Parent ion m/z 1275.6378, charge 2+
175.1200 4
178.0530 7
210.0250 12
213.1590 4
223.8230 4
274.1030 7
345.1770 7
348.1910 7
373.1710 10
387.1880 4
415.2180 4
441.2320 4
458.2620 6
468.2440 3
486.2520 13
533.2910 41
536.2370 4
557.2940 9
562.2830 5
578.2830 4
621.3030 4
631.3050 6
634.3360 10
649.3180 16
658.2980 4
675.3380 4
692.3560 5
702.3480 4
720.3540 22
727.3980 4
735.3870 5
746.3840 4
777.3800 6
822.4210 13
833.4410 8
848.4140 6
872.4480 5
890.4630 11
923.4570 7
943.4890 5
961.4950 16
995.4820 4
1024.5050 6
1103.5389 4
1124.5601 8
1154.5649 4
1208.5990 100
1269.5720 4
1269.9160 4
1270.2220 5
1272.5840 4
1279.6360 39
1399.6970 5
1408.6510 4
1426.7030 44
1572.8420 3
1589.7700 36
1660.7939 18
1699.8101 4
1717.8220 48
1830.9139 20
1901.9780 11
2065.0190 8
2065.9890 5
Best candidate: ASDVLYALGAYFAPSTTSTTPSTTK (prob. 0.99)
Mods: none
Molecular formula: C114H176N26O40
Bonds covered: 17 of 24
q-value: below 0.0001
Precursor neutral mass: 2549.261 Da
Fragment assignments: 213.1590 (internal VL) | 274.1030 (b3) | 345.1770 (a4) | 348.1910 (internal LYA) | 373.1710 (b4) | 387.1880 (internal PSTT) | 415.2180 (internal SDVL) | 458.2620 (a5) | 468.2440 (b5-18) | 486.2520 (b5) | 533.2910 (y5) | 631.3050 (b6-18) | 634.3360 (y6) | 649.3180 (b6) | 692.3560 (a7) | 702.3480 (b7-18) | 720.3540 (b7) | 735.3870 (y7) | 822.4210 (y8) | 833.4410 (b8) | 872.4480 (b9-18) | 890.4630 (b9) | 923.4570 (y9) | 943.4890 (b10-18) | 961.4950 (b10) | 1024.5050 (y10) | 1124.5601 (b11) | 1208.5990 (y12) | 1279.6360 (y13) | 1426.7030 (y14) | 1589.7700 (y15) | 1660.7939 (y16) | 1699.8101 (y17-18) | 1717.8220 (y17) | 1830.9139 (y18) | 2065.0190 (y20)

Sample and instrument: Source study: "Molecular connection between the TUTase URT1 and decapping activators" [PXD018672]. organism=Arabidopsis thaliana. Peptides were generated by digestion with trypsin.